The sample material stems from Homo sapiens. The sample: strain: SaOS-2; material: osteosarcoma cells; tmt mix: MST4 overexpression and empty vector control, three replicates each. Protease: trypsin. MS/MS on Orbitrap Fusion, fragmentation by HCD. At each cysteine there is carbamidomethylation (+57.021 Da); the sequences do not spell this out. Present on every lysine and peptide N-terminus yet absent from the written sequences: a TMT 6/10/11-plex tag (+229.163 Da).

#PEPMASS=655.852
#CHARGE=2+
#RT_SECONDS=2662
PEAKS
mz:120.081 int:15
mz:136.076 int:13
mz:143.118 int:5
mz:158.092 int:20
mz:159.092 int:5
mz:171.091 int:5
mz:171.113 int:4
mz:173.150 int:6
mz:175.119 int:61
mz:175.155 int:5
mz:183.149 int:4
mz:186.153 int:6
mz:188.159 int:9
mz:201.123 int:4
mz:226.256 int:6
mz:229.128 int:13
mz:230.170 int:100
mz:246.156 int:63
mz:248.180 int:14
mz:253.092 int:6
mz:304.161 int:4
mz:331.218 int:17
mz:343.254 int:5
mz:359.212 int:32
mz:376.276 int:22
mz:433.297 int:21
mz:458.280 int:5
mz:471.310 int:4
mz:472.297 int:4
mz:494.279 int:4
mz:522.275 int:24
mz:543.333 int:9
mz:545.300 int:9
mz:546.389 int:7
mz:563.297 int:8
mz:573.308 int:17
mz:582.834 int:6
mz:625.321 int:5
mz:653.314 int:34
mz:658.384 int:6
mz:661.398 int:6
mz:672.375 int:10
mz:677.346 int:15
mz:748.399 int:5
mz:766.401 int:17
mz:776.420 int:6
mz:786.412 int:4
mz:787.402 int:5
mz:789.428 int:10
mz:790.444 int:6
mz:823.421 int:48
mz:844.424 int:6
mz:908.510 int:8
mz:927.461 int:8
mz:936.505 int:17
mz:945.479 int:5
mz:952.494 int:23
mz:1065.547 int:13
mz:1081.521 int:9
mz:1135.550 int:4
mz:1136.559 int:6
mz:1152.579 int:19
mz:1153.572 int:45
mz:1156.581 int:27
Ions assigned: y1 +R 175.119, y2 +A 246.156, y5 +GLE 545.300, y6 +L 658.384, y7 +M 789.428, y8 +Y 952.494, b1 +E 359.212, b2 +Y 522.275, b3 +M 653.314, b4 +L 766.401, b5 +G 823.421, b6 +L 936.505, b7 +E 1065.547, y1-NH3 158.092, y2-NH3 229.128, a1 331.218, a2 494.279, a3 625.321, a6 908.510, internal-LG-CO 143.118, internal-LG 171.113, imm. Y 136.076, intact tag 230.170
Proposed peptide: EYMLGLEAR
Assignment confidence: 99%
Other possibilities: -
Modified residues: only the fixed ones
Formula: C55[13C]4H96N13[15N]O17S
Share of listed intensity explained: 59%
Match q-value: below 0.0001
Protein: Cyclic AMP-dependent transcription factor ATF-6 alpha (ATF6, P18850)
Location: 329-337
Taxon: Homo sapiens